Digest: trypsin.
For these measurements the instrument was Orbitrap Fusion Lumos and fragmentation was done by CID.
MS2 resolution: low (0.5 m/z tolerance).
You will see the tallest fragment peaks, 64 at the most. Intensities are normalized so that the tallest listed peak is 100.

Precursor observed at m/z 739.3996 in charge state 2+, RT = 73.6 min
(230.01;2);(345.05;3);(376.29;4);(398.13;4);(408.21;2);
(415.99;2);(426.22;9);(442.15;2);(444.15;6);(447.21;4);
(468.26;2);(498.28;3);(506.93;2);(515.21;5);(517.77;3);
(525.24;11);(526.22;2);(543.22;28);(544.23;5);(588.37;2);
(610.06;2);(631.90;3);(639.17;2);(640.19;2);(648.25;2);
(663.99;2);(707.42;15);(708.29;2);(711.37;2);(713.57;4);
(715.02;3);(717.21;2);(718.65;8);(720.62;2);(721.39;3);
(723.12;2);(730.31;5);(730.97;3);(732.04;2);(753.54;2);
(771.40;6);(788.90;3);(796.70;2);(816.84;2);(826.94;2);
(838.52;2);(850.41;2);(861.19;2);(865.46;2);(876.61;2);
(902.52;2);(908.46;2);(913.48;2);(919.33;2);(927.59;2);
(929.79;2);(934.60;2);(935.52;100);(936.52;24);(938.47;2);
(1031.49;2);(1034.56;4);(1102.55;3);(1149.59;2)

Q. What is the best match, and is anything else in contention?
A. VTGADVPMPYAK[+229.1629]
Reliability: 0.99

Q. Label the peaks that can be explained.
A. y6 at 935.52, b6 at 543.22, y6 isotope at 936.52, y4 at 707.42, b6-H2O at 525.24, b5-H2O at 426.22, b5 at 444.15, b8 at 771.40, b6 isotope at 544.23, y7 at 1034.56, y1 at 376.29, y2 at 447.21, y7^2+ at 517.77, b11 at 1102.55, y4 isotope at 708.29, y6^2+ at 468.26, b10 at 1031.49, b6-H2O isotope at 526.22

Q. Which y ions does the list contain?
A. y1, y2, y4, y6 and y7.

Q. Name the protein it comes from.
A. Pyruvate dehydrogenase E1 component subunit beta, mitochondrial (PDHB, P11177), residues 325 to 336.